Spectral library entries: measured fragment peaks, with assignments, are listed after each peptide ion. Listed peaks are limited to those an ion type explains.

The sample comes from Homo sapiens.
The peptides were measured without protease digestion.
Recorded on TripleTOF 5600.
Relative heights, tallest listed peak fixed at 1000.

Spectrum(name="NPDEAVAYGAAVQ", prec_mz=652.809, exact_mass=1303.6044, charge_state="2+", mz=[1158.542, 1059.472, 1041.481, 988.438, 971.407, 917.415, 900.377, 860.375, 697.309, 680.287, 626.279, 609.254, 527.208, 512.238, 510.188, 456.176, 439.142, 413.163, 342.130, 316.113, 310.098, 246.143, 213.087, 200.102, 195.079, 147.076, 136.074, 130.050], int=[144, 389, 90, 236, 106, 368, 138, 184, 647, 151, 397, 137, 359, 188, 147, 186, 89, 295, 239, 96, 107, 594, 171, 96, 112, 1000, 178, 550], annotation=["b12", "b11", "b11-H2O", "b10", "b10-NH3", "b9", "b9-NH3", "b8", "b7", "b7-NH3", "b6", "b6-NH3", "b5", "internal PDEAV", "b5-NH3", "b4", "b4-NH3", "internal PDEA", "internal PDE", "internal DEA", "b3-NH3", "y2", "internal PD", "internal GAA", "b2-NH3", "y1", "imm Y", "y1-NH3"])
Probability: 99%

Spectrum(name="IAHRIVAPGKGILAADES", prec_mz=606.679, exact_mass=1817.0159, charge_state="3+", mz=[1712.992, 1583.940, 1468.933, 1326.834, 1100.671, 792.466, 761.481, 690.440, 690.434, 478.287, 461.270, 453.285, 381.251, 322.186, 106.050], int=[750, 605, 170, 353, 277, 370, 1000, 209, 204, 362, 243, 194, 191, 170, 368], annotation=["b17", "b16", "b15", "b13", "b11", "b16²⁺", "b7", "b6", "b14-H2O²⁺", "b4", "b4-NH3", "internal PGKGI", "internal IVAP", "b3", "y1"])
Probability: 99%